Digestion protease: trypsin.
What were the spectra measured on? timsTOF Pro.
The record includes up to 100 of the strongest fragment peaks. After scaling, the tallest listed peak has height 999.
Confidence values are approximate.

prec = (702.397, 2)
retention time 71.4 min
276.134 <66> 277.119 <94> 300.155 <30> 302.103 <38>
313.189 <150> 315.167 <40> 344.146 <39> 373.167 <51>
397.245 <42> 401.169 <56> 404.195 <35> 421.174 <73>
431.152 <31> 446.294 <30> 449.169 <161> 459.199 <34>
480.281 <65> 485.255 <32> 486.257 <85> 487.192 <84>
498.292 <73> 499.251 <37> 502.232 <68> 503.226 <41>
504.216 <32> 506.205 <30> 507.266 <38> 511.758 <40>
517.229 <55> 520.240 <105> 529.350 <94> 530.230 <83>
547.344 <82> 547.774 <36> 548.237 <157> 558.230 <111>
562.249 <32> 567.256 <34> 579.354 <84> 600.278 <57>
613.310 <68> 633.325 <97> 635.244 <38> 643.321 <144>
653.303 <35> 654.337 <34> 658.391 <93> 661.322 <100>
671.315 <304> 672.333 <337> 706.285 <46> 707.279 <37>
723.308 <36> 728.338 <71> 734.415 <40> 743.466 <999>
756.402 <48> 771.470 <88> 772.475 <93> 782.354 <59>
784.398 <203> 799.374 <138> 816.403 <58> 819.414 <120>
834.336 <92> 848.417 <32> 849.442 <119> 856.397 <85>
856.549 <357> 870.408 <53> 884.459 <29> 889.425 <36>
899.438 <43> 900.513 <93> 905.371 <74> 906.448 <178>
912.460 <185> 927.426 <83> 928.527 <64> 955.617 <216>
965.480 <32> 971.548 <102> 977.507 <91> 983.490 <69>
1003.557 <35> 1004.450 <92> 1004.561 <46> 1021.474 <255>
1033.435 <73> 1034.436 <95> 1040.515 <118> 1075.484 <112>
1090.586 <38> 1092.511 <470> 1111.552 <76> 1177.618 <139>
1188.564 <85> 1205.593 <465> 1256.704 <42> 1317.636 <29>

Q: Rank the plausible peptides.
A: FGN(deam)EVIPVTVTVK
Posterior probability: 0.95

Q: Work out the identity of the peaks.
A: int(N(deam)EV) = 344.15; int(PVTV) = 397.25; int(GN(deam)EV) = 401.17; a4+ = 421.17; b4-H2O+ = 431.15; y4+ = 446.29; b4+ = 449.17; int(PVTVT) = 498.29; a5+ = 520.24; b5-H2O+ = 530.23; y5+ = 547.34; b5+ = 548.24; a6+ = 633.33; b6-H2O+ = 643.32; b6+ = 661.32; y7+ = 743.47; y8+ = 856.55; y9+ = 955.62; b10-NH3+ = 1040.52; y12+ = 1256.70

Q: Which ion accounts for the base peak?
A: That peak, m/z 743.466, is y7+: the last 7 residues (PVTVTVK), charge 1+.